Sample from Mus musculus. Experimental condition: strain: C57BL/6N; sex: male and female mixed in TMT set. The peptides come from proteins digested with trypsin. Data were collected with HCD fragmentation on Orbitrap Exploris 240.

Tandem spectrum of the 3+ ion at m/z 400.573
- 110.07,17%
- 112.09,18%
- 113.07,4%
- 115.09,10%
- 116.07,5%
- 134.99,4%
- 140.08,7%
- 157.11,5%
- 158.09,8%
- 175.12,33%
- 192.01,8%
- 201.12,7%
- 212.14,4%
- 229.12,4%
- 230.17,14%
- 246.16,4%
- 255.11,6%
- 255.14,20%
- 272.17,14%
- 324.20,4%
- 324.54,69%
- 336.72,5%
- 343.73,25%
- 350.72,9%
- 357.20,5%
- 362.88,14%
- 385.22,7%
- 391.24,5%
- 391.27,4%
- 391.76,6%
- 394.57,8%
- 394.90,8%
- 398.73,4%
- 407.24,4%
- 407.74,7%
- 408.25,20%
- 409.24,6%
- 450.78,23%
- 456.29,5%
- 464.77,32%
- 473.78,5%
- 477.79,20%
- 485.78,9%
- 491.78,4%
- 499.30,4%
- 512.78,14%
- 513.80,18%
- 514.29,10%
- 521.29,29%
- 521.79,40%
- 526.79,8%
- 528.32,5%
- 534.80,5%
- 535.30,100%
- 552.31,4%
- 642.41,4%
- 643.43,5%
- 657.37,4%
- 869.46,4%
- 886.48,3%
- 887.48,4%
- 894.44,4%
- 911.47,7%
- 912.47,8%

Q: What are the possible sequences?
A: IDREGK[+229.1629]PR
Est. probability: 0.95

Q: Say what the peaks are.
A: y7-NH3++ 535.30; y6+++ 324.54; y1 175.12; b6++ 464.77; y4++ 343.73; y6-NH3++ 477.79; y2-NH3 255.14; y5++ 408.25; immonium R-NH3 112.09; y7+++ 362.88; y2 272.17; cleaved tag 230.17; y1-NH3 158.09; prec-H2O+++ 394.57; prec-NH3+++ 394.90; a2 201.12; b3 385.22; y1-H2O 157.11; b2 229.12